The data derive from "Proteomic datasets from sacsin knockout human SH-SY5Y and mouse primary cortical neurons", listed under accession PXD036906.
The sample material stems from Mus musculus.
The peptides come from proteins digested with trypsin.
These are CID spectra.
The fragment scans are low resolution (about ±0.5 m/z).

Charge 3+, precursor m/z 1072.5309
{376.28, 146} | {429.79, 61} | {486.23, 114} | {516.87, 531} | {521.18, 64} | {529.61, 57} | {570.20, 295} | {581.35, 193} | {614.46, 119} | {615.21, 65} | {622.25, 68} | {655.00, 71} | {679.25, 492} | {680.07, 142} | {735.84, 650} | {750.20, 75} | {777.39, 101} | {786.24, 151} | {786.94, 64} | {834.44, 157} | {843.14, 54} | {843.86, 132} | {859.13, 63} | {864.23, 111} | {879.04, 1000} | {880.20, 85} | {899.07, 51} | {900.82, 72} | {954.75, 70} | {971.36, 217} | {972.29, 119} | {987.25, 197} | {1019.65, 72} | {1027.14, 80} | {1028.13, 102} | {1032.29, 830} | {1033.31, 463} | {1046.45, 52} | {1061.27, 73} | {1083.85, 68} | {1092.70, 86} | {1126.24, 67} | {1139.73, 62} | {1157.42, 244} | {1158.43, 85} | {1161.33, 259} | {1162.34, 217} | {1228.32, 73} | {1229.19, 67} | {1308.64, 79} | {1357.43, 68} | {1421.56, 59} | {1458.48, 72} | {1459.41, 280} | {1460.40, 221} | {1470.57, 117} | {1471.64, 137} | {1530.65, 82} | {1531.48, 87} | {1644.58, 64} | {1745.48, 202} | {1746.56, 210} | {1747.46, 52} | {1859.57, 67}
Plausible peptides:
  (tmt)-AYHEQLSVAEITNAC(triox)FEPANQM(ox)VK(tmt) (probable, 90%)
Modifications: a TMT 6/10/11-plex tag on the N-terminus, trioxidation on C15, oxidation on M22 and a TMT 6/10/11-plex tag on K24
Theoretical neutral mass: 3214.5680 Da
Precursor error: +0.9 ppm
Cleavages seen: 18 of 23
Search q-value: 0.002
Observed mass: 3214.571 Da
Stretches of unproven order: Y2-Q5, P18-A19, M22-V23
Peak identities: [(376.28, "y1"), (429.79, "b5(2+)"), (486.23, "b6(2+)"), (516.87, "y7(2+)"), (529.61, "b7(2+)"), (581.35, "y8(2+)"), (614.46, "b9(2+)"), (622.25, "y3"), (679.25, "b10(2+)"), (735.84, "b11(2+)"), (750.20, "y4"), (777.39, "b12-18(2+)"), (786.24, "b12(2+)"), (834.44, "b13-18(2+)"), (843.86, "b13(2+)"), (864.23, "y5"), (879.04, "b14(2+)"), (954.75, "b15(2+)"), (971.36, "b6"), (972.29, "b6 iso1"), (1028.13, "b16(2+)"), (1032.29, "y7"), (1033.31, "y7 iso1"), (1092.70, "b17(2+)"), (1157.42, "b8"), (1158.43, "b8 iso1"), (1161.33, "y8"), (1162.34, "y8 iso1"), (1228.32, "b9"), (1229.19, "b9 iso1"), (1357.43, "b10"), (1458.48, "y23(2+)"), (1459.41, "y10"), (1460.40, "y10 iso1"), (1470.57, "b11"), (1530.65, "y11"), (1531.48, "y11 iso1"), (1644.58, "y12"), (1745.48, "y13"), (1746.56, "y13 iso1")]